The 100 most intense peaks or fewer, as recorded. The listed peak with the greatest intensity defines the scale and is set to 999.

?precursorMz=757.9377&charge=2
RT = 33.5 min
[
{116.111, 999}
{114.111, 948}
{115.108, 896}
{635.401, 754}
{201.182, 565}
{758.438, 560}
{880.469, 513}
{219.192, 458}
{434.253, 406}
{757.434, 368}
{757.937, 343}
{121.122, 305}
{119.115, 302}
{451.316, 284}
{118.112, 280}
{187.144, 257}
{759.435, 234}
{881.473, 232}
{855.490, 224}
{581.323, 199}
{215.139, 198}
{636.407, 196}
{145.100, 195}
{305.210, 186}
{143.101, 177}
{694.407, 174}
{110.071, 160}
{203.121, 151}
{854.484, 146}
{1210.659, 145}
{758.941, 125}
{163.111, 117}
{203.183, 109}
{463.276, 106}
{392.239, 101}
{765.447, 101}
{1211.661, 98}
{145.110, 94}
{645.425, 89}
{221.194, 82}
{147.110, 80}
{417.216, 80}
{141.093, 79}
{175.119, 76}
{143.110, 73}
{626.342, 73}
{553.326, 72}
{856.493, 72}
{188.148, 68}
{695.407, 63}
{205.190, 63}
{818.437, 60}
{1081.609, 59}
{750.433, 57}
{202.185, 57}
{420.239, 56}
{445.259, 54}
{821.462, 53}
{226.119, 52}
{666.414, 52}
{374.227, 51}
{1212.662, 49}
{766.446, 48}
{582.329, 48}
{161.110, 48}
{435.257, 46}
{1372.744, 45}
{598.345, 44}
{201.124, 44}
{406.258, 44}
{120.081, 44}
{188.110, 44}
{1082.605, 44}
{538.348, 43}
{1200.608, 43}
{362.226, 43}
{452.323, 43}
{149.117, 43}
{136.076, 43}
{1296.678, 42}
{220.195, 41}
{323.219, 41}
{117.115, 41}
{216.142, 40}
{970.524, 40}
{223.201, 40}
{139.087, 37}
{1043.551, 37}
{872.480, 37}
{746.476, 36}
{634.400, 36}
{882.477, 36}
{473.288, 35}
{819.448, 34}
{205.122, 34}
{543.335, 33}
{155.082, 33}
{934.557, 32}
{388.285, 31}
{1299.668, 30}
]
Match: [iTRAQ8plex]-EFLADPSK[iTRAQ8plex] (99%)
Precursor error: +0.4 ppm
Bonds covered: 7 of 7
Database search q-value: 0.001
Protein: 60S acidic ribosomal protein P0 (C7M84_022653, A0A3R7T0I1)
Location: 267-274
Measured neutral mass: 1513.861 Da
What each peak is: reporter ion 114.111, reporter ion 115.108, reporter ion 116.111, reporter ion 117.115, reporter ion 118.112, reporter ion 119.115, reporter ion 121.122, cleaved tag 305.210, a1 406.258, b1 434.253, b1 isotope 435.257, y1 451.316, y1 isotope 452.323, y2 538.348, a2 553.326, b2 581.323, b2 isotope 582.329, y3 635.401, y3 isotope 636.407, a3 666.414, b3 694.407, b3 isotope 695.407, y4 750.433, prec 2+ 757.937, prec 2+ isotope 758.438, prec 2+ 2nd isotope 758.941, b4 765.447, b4 isotope 766.446, y5 821.462, b5 880.469, b5 isotope 881.473, b5 2nd isotope 882.477, y6 934.557, y7 1081.609, y7 isotope 1082.605

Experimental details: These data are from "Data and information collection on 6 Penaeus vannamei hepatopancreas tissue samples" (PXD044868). This one is from Penaeus vannamei. The sample: material: hepatopancreas; treatment: white spot syndrome virus infection; time: 12 h post infection. Digestion: trypsin. The data come from Q Exactive HF.